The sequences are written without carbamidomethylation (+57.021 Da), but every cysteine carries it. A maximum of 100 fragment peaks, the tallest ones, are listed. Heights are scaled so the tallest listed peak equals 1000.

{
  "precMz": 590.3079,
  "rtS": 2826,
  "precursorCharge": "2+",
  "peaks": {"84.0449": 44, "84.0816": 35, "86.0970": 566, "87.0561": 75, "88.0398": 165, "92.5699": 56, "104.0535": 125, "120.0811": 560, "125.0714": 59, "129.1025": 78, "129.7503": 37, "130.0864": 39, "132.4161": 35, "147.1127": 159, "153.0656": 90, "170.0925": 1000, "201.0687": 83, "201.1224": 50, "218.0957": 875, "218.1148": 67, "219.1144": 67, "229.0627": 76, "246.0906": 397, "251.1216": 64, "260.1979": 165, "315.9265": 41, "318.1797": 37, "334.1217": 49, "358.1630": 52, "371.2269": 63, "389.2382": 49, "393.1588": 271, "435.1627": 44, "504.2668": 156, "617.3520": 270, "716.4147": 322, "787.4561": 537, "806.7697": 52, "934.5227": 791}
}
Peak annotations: y1 at 147.1127, y2 at 260.1979, y3 at 389.2382, y4 at 504.2668, y5 at 617.3520, y6 at 716.4147, y7 at 787.4561, y8 at 934.5227, b2 at 246.0906, b3 at 393.1588, y1-H2O at 129.1025, y1-NH3 at 130.0864, y3-H2O at 371.2269, b2-NH3 at 229.0627, a1 at 87.0561, a2 at 218.0957, int(FA) at 219.1144, int(FAV) at 318.1797, int(LDE) at 358.1630, immonium E-H2O at 84.0449, immonium K-NH3 at 84.0816, immonium L/I at 86.0970, immonium D at 88.0398, immonium M at 104.0535, immonium F at 120.0811
Possible sequences:
1. NMFAVLDELK (confident, 99%)
Chemical formula: C53H86N12O16S | Matched intensity: 78% | Precursor neutral mass: 1178.601 Da

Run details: Sample from Homo sapiens. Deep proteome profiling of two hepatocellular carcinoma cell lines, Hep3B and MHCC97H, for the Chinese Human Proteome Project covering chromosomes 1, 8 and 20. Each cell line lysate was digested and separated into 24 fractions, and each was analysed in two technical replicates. Recorded for this sample: run type: fraction series; strain: Hep3B; material: cells; health: hepatocellular carcinoma; method: Q Exactive, data-dependent LC-MS/MS; fraction: fraction 11. Tandem mass spectra were obtained by HCD.